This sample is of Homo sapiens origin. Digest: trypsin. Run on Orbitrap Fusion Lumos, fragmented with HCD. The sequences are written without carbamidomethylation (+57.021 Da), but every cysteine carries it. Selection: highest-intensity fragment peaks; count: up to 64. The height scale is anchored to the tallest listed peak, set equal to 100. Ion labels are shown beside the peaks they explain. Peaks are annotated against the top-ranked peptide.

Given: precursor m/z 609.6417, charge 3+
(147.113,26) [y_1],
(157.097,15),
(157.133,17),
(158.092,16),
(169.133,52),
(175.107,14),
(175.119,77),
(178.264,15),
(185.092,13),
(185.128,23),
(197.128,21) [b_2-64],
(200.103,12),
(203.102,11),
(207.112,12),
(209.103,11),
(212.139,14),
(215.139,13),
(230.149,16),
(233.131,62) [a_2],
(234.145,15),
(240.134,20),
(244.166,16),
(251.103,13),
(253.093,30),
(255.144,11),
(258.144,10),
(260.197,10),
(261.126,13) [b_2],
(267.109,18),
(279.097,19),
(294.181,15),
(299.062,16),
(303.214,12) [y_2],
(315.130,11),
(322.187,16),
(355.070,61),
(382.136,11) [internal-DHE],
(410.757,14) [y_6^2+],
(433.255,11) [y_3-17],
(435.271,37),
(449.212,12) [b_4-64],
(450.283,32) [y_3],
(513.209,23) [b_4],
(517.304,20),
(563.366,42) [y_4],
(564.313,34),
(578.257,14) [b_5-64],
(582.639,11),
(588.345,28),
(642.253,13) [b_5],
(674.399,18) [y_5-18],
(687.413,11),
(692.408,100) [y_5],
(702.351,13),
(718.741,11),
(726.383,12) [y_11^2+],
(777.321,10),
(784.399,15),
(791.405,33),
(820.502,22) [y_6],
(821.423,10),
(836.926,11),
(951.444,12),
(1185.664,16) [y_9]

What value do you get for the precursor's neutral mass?
The m/z less the proton mass (1.00728), all multiplied by 3, is 1825.903 Da.

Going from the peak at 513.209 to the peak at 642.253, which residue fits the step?
The difference is 129.044, which corresponds to glutamate (E), residue mass 129.043.

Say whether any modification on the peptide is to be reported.
Yes, the peptide has oxidation on M1.

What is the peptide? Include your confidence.
M[+15.9949]LDHEYTTKEIFRK
Probability correct: 99%
Other candidates: n/a

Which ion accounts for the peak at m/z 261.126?
m/z 261.126 = b_2; the first 2 residues (ML), charge 1+.

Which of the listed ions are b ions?
b2, b4 and b5.

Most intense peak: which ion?
You are looking at y_5 at m/z 692.408, which corresponds to the last 5 residues (EIFRK), charge 1+.